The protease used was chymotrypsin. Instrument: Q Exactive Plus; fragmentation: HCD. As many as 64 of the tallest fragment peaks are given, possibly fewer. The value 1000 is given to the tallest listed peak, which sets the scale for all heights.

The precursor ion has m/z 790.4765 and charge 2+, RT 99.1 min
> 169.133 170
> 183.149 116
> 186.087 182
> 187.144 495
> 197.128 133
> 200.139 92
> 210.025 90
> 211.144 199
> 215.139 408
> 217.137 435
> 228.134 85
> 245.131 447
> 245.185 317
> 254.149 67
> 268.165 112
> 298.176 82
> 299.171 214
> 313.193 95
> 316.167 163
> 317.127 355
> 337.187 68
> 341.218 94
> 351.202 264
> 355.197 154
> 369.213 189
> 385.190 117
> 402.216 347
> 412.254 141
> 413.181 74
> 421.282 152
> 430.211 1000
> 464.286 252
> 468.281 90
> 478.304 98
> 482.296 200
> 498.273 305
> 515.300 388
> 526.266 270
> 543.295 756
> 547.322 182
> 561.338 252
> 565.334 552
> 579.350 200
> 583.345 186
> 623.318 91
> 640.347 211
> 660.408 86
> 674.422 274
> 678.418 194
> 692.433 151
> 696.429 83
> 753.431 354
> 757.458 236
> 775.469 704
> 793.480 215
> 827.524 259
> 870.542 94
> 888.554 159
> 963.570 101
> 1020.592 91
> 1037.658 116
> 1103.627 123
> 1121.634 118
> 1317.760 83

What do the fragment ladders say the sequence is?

With a charge of 2+, the precursor at m/z 790.4765 amounts to 1578.938 Da as a neutral molecule.

y-ion series, C-terminus onward, starting at 19.018 (water plus a proton):
y2 245.185: +226.167 = tentatively L/I + L/I
y ion 827.524: +582.339 = an unassigned stretch
y ion 1037.658: +210.134 = maybe L/I + P; order not shown
Intact peptide (MH+) less the final y ion: 542.29 = an unassigned stretch

b-ion series, N-terminus onward, starting at 1.007 (a proton):
b2 245.131: +244.124 = maybe F + P, or L/I + M; order not shown
b3 316.167: +71.036 = A
b4 430.211: +114.044 = N
b5 543.295: +113.084 = L/I
b6 640.347: +97.052 = P
b7 753.431: +113.084 = L/I
b9 963.570: +210.139 = maybe L/I + P; order not shown
b10 1020.592: +57.022 = G
b11 1121.634: +101.042 = T

Joining the ladders at b 1121.634 and y 245.185: 214.13 = maybe L/I + T; order not shown

So far the sequence reads {244.124}ANLPL{210.139}GT{214.13}{226.167}, with masses in place of the unread parts. Read L as L or I.

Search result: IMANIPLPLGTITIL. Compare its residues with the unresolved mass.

The gap of 244.124 is IM, calculated 244.125.
The gap of 210.139 is PL, calculated 210.137.
The gap of 214.13 is IT, calculated 214.132.
The gap of 226.167 is IL, calculated 226.168.
Total: 1578.942 Da calculated, 1578.938 Da from the precursor.

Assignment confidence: confident
Matched peaks: 245.185 is y2, 827.524 is y8, 1037.658 is y10, 245.131 is b2, 316.167 is b3, 430.211 is b4, 543.295 is b5, 640.347 is b6, 753.431 is b7, 963.570 is b9, 1020.592 is b10, 1121.634 is b11, 413.181 is b4-NH3, 526.266 is b5-NH3, 623.318 is b6-NH3, 1103.627 is b11-H2O, 1317.760 is b13-H2O, 217.137 is a2, 402.216 is a4, 515.300 is a5, 268.165 is int(PLG), 299.171 is int(ANI), 317.127 is int(MAN), 369.213 is int(PLGT), 421.282 is int(IPLP), 478.304 is int(PLPLG), 482.296 is int(PLGTI), 579.350 is int(PLPLGT), 583.345 is int(PLGTIT)